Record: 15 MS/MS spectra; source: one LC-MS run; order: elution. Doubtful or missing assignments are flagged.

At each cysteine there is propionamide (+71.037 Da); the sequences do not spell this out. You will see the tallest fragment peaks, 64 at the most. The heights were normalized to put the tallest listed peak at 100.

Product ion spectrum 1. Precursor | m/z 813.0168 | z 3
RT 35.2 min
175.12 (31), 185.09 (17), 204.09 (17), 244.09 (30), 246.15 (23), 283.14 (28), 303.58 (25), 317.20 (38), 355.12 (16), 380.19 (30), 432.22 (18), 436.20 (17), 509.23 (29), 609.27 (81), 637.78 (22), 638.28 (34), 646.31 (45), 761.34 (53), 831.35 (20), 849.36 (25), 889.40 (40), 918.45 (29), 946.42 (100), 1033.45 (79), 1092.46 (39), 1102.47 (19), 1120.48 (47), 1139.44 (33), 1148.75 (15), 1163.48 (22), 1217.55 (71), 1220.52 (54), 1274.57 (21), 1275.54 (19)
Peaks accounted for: y1 +R (175.12); y2 +A (246.15); y3 +A (317.20); y4 +D (432.22); y6 +AE(me) (646.31); y7 +D (761.34); y8 +Q (889.40); y9 +G (946.42); y10 +S (1033.45); y11 +S (1120.48); y12 +P (1217.55); y12^2 (609.27); y13^2 +G (637.78); b5 (509.23); b12 (1092.46); b13 +A (1163.48); b14 +G (1220.52); y8-H2O^2 (436.20); y11-H2O (1102.47); b9-H2O (831.35); internal PS (185.09); internal QD (244.09); internal GPQ (283.14); internal PGPQ (380.19)
ID: EPGPQGPGEGADAGPSSGQDAE(me)DAAR
Reliability: very likely, 85%
Also possible: something else, long shot, 15%
PTMs: methylation on E22; Taxon: Bos taurus; Neutral mass: 2436.029 Da

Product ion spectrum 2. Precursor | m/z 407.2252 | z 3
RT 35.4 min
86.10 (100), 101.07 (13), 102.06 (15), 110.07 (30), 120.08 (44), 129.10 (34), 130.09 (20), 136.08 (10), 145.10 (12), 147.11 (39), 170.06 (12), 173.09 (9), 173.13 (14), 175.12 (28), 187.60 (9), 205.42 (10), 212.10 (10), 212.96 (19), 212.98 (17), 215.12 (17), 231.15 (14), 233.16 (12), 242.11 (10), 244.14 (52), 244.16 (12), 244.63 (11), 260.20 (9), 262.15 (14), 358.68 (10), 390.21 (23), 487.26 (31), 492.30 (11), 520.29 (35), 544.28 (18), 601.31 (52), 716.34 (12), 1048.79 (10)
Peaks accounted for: y1 +R (175.12); y3 +NT (390.21); y4 +P (487.26); y4^2 (244.14); y5 +G (544.28); y6 +G (601.31); b4 (520.29); a4 (492.30); internal PN (212.10); immonium L/I (86.10); immonium F (120.08)
ID: KIMFVGGPNTR
Reliability: near certain, 99%
PTMs: none; Taxon: Bos taurus; Neutral mass: 1218.654 Da

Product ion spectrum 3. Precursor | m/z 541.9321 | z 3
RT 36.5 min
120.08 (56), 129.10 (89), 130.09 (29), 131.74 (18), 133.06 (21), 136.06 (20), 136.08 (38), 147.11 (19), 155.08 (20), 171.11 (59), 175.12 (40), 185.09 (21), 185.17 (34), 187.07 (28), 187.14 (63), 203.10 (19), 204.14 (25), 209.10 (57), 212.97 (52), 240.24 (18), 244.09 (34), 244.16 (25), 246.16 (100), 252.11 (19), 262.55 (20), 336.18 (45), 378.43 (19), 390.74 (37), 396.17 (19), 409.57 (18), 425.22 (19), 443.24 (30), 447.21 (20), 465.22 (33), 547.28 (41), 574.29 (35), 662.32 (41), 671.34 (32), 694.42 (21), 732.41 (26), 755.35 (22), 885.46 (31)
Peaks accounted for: y1 +R (175.12); y2 +A (246.16); y5 +SVD (547.28); y12^2 (662.32); y14^2 +GE (755.35); b2 +LG (171.11)
ID: LGEPDHNEALSVDAR selected as M+1
Reliability: very likely, 90%
PTMs: none; Taxon: Bos taurus; Neutral mass: 1622.774 Da (M+1 peak)

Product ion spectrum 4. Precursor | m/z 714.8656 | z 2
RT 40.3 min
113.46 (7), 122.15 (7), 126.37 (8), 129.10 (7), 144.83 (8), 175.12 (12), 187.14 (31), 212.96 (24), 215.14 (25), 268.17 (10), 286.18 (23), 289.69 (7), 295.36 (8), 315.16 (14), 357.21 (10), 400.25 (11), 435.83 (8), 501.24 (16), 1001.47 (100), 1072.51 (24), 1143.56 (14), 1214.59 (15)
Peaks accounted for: y1 +R (175.12); y9 (1001.47); y9^2 (501.24); y10 +A (1072.51); y11 +A (1143.56); y12 +A (1214.59); b2 +TL (215.14); b3 +A (286.18); b4 +A (357.21); b3-H2O (268.17); a2 (187.14)
ID: TLAAAPSNSASPWR
Reliability: very likely, 90%
PTMs: none; Taxon: Bos taurus; Neutral mass: 1427.717 Da

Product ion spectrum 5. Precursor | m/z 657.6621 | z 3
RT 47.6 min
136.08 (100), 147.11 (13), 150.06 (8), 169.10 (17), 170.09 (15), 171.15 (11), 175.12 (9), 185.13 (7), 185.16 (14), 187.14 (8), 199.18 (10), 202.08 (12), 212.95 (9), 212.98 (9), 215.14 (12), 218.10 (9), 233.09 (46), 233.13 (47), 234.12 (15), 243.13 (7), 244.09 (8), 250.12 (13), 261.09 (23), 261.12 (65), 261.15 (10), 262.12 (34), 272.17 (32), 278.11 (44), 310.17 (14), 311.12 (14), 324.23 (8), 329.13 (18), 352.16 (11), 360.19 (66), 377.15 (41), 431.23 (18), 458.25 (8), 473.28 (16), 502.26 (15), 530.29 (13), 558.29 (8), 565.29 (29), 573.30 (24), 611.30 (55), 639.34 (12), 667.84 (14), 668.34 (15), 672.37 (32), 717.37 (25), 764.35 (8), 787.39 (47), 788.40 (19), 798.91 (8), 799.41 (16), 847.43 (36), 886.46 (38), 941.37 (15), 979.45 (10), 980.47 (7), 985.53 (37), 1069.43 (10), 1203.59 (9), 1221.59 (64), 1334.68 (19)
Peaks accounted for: -
ID: unknown
Neutral mass: 1969.964 Da

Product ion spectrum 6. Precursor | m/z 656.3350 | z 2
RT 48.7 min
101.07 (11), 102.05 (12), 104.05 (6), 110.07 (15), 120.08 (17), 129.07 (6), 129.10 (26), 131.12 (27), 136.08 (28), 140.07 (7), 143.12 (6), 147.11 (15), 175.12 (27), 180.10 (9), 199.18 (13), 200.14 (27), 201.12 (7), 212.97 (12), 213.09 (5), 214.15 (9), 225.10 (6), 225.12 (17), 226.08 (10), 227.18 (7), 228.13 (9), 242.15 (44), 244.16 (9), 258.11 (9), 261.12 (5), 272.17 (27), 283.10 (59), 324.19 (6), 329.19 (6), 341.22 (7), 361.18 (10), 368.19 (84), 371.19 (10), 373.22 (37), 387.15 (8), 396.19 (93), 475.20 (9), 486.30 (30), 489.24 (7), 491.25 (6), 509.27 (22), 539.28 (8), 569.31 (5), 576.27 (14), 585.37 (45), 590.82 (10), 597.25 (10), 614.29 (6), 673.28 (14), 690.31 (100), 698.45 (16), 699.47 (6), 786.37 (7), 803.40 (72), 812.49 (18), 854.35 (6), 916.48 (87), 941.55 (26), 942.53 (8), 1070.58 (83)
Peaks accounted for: y1 +R (175.12); y3 +GE (361.18); y4 +Q (489.24); y5 +S (576.27); y6 +N (690.31); y7 +I (803.40); y8 +L (916.48); b3 +GE(-h2o)G (226.08); b4 +G (283.10); b5 +I (396.19); b6 +L (509.27); y6-NH3 (673.28); y7-NH3 (786.37); a5 (368.19); internal GGI (228.13); internal LIN (341.22); immonium Q (101.07); immonium E (102.05)
ID: GE(-h2o)GGILINSQGER
Reliability: very likely, 85%
Also possible: something else, long shot, 15%
PTMs: dehydration on E2; Taxon: Bos taurus; Neutral mass: 1310.655 Da

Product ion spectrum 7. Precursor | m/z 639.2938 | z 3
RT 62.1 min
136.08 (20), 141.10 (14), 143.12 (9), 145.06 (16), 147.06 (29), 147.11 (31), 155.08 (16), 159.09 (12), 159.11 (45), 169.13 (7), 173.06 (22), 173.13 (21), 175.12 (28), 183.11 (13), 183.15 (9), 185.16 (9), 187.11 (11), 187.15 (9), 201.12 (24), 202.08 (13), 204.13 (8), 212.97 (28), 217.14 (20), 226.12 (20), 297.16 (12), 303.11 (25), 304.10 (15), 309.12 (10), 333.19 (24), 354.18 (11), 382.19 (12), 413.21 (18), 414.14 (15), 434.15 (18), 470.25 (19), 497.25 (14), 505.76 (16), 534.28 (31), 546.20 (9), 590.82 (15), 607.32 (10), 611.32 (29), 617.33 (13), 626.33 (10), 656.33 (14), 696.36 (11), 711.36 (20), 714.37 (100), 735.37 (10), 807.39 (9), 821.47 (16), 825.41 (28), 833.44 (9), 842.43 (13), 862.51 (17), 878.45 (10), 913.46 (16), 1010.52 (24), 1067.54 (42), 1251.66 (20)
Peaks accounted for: y1 +K (147.11); y2 +W (333.19); y3 +H (470.25); y4 +F (617.33); y5 +P (714.37); y6 +Q (842.43); y7 +A (913.46); y8 +P (1010.52); y8^2 (505.76); y9 +G (1067.54); y9^2 (534.28); y10^2 +L (590.82); y11^2 +M (656.33); y13^2 +CQ (807.39); b2 +GD (173.06); y6-NH3 (825.41); y6-NH3^2 (413.21); y8-NH3^2 (497.25); a2 (145.06); internal GP (155.08); internal QP (226.12); internal PAQ (297.16); internal CQ (303.11); internal EC (304.10); internal GPAQ (354.18); internal PFH (382.19); internal CQM (434.15); immonium W (159.09)
ID: GDECQMLGPAQPFHWK selected as M+1
Reliability: near certain, 99%
PTMs: only the fixed ones; Taxon: Bos taurus; Neutral mass: 1914.860 Da (M+1 peak)

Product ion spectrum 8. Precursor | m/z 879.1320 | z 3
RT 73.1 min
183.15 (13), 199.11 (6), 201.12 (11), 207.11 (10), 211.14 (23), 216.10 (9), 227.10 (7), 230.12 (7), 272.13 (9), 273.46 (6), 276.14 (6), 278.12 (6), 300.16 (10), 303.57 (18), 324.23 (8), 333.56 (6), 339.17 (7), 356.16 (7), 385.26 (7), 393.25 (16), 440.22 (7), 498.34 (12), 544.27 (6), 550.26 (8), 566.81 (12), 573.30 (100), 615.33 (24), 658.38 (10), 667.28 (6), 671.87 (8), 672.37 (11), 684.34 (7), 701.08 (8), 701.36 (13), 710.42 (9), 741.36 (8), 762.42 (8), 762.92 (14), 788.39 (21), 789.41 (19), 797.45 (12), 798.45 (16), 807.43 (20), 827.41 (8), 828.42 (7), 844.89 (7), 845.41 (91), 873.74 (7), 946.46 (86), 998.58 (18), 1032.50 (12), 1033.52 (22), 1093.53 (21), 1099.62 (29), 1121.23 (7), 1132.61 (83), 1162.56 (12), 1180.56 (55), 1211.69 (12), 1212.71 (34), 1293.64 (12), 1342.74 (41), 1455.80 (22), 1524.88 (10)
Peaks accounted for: y5 (573.30); y6 +Q (701.36); y7 +S (788.39); y8 +G (845.41); y9 +T (946.46); y10 +F (1093.53); y11 +S (1180.56); y12 +I (1293.64); b3 +VGE(me) (300.16); b8 (807.43); b11 +PEV (1132.61); b11^2 (566.81); b12^2 +P (615.33); b13 +L (1342.74); b13^2 (671.87); b14 +I (1455.80); y4-NH3^2 (230.12); y6-NH3 (684.34); y8-H2O (827.41); y11-H2O (1162.56); b15-H2O^2 (762.92); internal PL-CO (183.15); internal PT (199.11); internal IS (201.12); internal PL (211.14); internal SQ (216.10); internal PE (227.10); internal GE(me)A (272.13); internal PLI (324.23); b13^2 iso1 (672.37)
ID: VGE(me)ALVSHPEVPLISFTGSQPTAER
Reliability: very likely, 85%
Also possible: something else, long shot, 15%
PTMs: methylation on E3; Taxon: Bos taurus; Neutral mass: 2634.374 Da

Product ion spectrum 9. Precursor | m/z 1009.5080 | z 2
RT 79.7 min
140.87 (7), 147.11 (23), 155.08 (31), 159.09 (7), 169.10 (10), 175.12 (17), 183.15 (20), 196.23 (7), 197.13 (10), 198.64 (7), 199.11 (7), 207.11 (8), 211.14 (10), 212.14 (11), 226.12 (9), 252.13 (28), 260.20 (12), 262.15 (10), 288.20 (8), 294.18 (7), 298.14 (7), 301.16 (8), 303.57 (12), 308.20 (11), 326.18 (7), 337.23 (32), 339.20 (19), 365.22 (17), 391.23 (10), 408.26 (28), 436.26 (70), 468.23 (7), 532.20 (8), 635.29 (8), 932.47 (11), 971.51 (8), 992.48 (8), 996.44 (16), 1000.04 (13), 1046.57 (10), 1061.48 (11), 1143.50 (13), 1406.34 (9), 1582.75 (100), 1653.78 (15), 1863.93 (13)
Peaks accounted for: y1 +K (147.11); y2 +I (260.20); y3 +M (391.23); y8 (996.44); y9 +F (1143.50); y13 (1582.75); y14 +A (1653.78); y16 +PL (1863.93); y16^2 (932.47); b2 +GP (155.08); b3 +P (252.13); b4 +L (365.22); b5 +A (436.26); a4 (337.23); a5 (408.26); internal AP (169.10); internal PL-CO (183.15); internal PL (211.14); internal PPL (308.20); internal PLQ (339.20)
ID: GPPLAPLQTFTDEEMMIK
Reliability: near certain, 99%
PTMs: none; Taxon: Bos taurus; Neutral mass: 2017.001 Da

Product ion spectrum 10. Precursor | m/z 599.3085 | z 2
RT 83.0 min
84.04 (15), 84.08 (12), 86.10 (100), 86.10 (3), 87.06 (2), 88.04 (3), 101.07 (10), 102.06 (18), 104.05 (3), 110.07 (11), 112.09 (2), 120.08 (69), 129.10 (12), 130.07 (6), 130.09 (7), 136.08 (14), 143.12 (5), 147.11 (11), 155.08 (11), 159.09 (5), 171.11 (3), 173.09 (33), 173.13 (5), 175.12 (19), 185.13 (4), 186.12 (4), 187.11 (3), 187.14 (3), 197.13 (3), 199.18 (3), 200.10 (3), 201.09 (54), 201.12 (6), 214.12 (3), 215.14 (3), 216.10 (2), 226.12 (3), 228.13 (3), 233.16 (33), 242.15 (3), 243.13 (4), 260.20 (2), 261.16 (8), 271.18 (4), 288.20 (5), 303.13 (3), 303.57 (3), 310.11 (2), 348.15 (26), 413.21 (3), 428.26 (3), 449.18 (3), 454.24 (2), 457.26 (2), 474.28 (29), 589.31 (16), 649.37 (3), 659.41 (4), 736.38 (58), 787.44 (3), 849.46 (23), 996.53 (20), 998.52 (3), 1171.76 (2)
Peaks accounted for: y1 +R (175.12); y2 +L (288.20); y3 +W (474.28); y4 +D (589.31); y5 +F (736.38); y6 +I (849.46); y7 +F (996.53); b2 +AE (201.09); b3 +F (348.15); y2-NH3 (271.18); y3-NH3 (457.26); a2 (173.09); internal FI-CO (233.16); internal FI (261.16); internal FDW (449.18); immonium E-H2O (84.04); immonium L/I (86.10); immonium D (88.04); immonium E (102.06); immonium R-NH3 (112.09); immonium F (120.08); immonium W (159.09)
ID: AEFIFDWLR selected as M+1
Reliability: near certain, 99%
PTMs: none; Taxon: Bos taurus; Neutral mass: 1196.602 Da (M+1 peak)

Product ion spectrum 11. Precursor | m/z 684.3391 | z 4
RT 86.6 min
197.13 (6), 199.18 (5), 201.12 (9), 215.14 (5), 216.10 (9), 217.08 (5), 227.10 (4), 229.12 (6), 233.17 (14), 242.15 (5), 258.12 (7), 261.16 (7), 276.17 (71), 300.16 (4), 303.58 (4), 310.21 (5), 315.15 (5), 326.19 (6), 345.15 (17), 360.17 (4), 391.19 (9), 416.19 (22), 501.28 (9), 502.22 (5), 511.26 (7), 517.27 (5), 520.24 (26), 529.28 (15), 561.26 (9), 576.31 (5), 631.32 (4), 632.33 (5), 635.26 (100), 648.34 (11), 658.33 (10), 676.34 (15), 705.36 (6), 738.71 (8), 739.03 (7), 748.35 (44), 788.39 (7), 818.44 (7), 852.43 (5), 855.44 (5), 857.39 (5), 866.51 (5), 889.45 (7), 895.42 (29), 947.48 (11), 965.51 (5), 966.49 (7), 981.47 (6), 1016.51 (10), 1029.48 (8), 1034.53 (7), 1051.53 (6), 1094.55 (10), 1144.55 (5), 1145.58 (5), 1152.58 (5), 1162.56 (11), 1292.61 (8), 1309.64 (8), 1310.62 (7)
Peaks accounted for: y2 +TR (276.17); y3 +D (391.19); y4 +E (520.24); y5 +D (635.26); y6 +I (748.35); y7 +F (895.42); b3 +TGW (345.15); b4 +A (416.19); b5 +L (529.28); b6 +F (676.34); b15^2 (855.44); b5-H2O (511.26); b6-H2O (658.33); b20-H2O^2 (1162.56); a5 (501.28); internal PV (197.13); internal ID-CO (201.12); internal SQ (216.10); internal ES (217.08); internal ID (229.12); internal LF-CO (233.17); internal WA (258.12); internal LF (261.16); internal PVL (310.21); internal GWA (315.15); internal PVLEH (576.31); internal PVLEHE (705.36)
ID: TGWALFPVLEHELESQFIDEDTR selected as M+2
Reliability: very likely, 95%
PTMs: none; Taxon: Bos taurus; Neutral mass: 2733.327 Da (M+2 peak)

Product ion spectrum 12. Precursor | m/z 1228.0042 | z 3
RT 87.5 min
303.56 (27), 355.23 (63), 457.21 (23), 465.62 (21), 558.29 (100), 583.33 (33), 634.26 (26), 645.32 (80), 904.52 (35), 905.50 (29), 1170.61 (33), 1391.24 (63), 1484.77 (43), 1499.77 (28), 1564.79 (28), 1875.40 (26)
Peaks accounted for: y6 (558.29); y7 +S (645.32); y26^2 (1391.24); b3 +LLQ (355.23)
ID: LLQVEMWPLLSAEQN(deam)HLLHLVLQETVSPSGQGI selected as M+1
Reliability: long shot, 30%
Also possible: LLQVEMWPLLSAEQNHLLHLVLQETVSPSGQGI selected as M+2, long shot, 10%; LLQVEMWPLLSAEQNHLLHLVLQ(deam)ETVSPSGQGI selected as M+1, long shot, 10%; LLQVEMWPLLSAEQ(deam)NHLLHLVLQETVSPSGQGI selected as M+1, long shot, 5%; something else, toss-up, 45%
The 1 Da shift has two readings: isotope or deamidation.
Neutral mass: 3680.991 Da (M+1 peak)

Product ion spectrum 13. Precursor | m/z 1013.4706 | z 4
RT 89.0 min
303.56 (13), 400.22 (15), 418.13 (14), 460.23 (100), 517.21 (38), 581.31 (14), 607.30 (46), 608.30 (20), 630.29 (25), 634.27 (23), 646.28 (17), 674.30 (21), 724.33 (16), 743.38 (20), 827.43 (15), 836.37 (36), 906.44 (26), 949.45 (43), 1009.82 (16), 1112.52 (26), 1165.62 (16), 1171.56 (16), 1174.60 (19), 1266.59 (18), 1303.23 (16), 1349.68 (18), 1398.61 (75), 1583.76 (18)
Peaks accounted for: y4 (460.23); y5 +F (607.30); y7 +ND (836.37); y8 +I (949.45); y9 +Y (1112.52); y13 (1398.61); b4 (418.13); b5 +V (517.21); b6 +I (630.29); b7 +L (743.38); b8 +Y (906.44); y11-NH3^2 (634.27); internal ATQV (400.22)
ID: DCAGVILYSAECATQVALDGIQCLGGN(deam)GYINDFPMGR selected as M+2
Reliability: very likely, 90%
PTMs: deamidation on N27; Taxon: Bos taurus; Neutral mass: 4049.853 Da (M+2 peak)

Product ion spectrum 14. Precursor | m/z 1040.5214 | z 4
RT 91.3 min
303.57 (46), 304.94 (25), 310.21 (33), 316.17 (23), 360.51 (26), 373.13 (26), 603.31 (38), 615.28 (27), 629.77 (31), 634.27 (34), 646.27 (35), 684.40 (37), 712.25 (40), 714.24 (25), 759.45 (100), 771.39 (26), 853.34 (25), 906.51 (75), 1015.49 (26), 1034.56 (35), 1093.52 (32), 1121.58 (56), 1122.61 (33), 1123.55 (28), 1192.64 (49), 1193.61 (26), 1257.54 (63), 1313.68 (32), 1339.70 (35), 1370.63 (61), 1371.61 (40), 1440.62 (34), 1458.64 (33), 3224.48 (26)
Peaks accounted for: y7 (759.45); y8 +F (906.51); y11 +ASQ (1192.64); y12 +F (1339.70); b10^2 (629.77); b11 +I (1371.61); b12 +S (1458.64); b12-H2O (1440.62); internal PSLYAA (603.31)
ID: DLYN(deam)HLEENEISPSLYAAPWFLTLFASQFPLGFVAR selected as M+2
Reliability: long shot, 30%
Also possible: DLYNHLEEN(deam)EISPSLYAAPWFLTLFASQFPLGFVAR selected as M+2, long shot, 30%; something else, toss-up, 40%
Neutral mass: 4158.056 Da (M+2 peak)

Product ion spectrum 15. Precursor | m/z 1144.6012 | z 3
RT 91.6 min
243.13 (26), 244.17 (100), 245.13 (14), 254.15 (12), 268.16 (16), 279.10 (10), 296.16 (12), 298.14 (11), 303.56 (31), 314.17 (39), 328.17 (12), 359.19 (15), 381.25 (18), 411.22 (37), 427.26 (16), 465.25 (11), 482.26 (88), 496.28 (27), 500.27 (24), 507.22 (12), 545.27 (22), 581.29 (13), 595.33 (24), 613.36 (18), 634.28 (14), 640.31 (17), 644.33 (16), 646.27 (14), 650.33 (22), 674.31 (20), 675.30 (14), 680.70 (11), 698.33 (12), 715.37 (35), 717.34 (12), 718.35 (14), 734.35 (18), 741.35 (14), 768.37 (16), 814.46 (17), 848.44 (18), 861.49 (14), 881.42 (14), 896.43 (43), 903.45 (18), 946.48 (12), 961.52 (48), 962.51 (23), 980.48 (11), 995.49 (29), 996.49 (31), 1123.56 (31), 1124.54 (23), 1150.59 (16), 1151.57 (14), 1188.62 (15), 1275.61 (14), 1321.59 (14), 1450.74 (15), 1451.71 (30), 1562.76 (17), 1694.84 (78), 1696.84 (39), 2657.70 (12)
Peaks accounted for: y2 +PK (244.17); y3 +D (359.19); y4 +W (545.27); y5 +V (644.33); y6 +A (715.37); y7 +V (814.46); y8 +F (961.52); y10 +NI (1188.62); y12 +FD (1450.74); y14 +PF (1694.84); b2 +EL (243.13); b3 +A (314.17); b4 +I (427.26); b6 +SV (613.36); y15-NH3^2 (903.45); b3-H2O (296.16); b5-H2O (496.28); b6-H2O (595.33); internal PFFD (507.22); internal PTFFF (640.31); internal PFFDNI (734.35); internal PTFFFQ (768.37)
ID: ELAISVPTFFFQQVQPFFDNIFVAVWDPK selected as M+2
Reliability: very likely, 85%
Also possible: something else, long shot, 15%
PTMs: none; Taxon: Bos taurus; Neutral mass: 3430.782 Da (M+2 peak)

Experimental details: The analysed material came from Bos taurus. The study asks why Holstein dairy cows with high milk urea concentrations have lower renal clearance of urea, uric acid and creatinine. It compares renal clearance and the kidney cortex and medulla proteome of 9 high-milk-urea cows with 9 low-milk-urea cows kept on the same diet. Sample details: strain: German Holstein; material: kidney cortex and medulla; medium: total mixed ration, 15% crude protein. Enzyme used for proteolysis: trypsin. Instrument of acquisition: Q Exactive HF.